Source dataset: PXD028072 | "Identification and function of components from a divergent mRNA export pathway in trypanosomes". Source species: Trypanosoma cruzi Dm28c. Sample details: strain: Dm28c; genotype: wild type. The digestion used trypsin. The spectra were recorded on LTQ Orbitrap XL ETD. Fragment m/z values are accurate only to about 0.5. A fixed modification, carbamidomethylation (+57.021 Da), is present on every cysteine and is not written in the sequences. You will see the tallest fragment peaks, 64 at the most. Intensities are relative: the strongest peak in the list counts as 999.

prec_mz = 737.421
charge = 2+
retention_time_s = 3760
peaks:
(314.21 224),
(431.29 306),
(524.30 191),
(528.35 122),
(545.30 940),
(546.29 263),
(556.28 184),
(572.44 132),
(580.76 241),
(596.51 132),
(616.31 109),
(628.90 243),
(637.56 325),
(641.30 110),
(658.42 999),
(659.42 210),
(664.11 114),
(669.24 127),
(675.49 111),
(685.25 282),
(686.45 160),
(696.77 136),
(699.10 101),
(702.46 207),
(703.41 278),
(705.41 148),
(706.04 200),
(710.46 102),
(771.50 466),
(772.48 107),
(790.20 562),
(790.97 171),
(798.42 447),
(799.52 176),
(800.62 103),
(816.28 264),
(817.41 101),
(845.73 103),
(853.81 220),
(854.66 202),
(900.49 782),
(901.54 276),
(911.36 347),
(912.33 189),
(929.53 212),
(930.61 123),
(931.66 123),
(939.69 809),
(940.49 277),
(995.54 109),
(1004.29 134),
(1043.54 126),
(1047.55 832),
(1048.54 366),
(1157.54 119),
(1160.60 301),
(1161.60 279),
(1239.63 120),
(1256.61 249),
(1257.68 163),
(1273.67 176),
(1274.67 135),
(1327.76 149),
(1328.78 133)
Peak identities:
- 314.21: b3
- 431.29: y4
- 524.30: y9^2+
- 545.30: y5
- 556.28: b5-18
- 637.56: y11^2+
- 658.42: y6
- 659.42: y6 isotope
- 703.41: b6
- 771.50: y7
- 772.48: y7 isotope
- 798.42: b7-18
- 799.52: b7-18 isotope
- 900.49: y8
- 901.54: y8 isotope
- 929.53: b8
- 930.61: b8 isotope
- 1043.54: b9
- 1047.55: y9
- 1048.54: y9 isotope
- 1157.54: b10
- 1160.60: y10
- 1161.60: y10 isotope
- 1239.63: b11-17
- 1256.61: b11
- 1257.68: b11 isotope
- 1273.67: y11
- 1274.67: y11 isotope
- 1327.76: b12
- 1328.78: b12 isotope
Possible sequences:
1. TVIIM[Oxidation]ELINNVAK [near certain, 99%]
Modified residues: oxidation on M5
Elemental formula: C65H116N16O20S
Bonds covered: 11 of 12
From protein: ATP synthase subunit beta (TCDM_08090, V5B8F9)
Protein positions: 187-199
Protein's organism: Trypanosoma cruzi
Observed mass: 1472.827 Da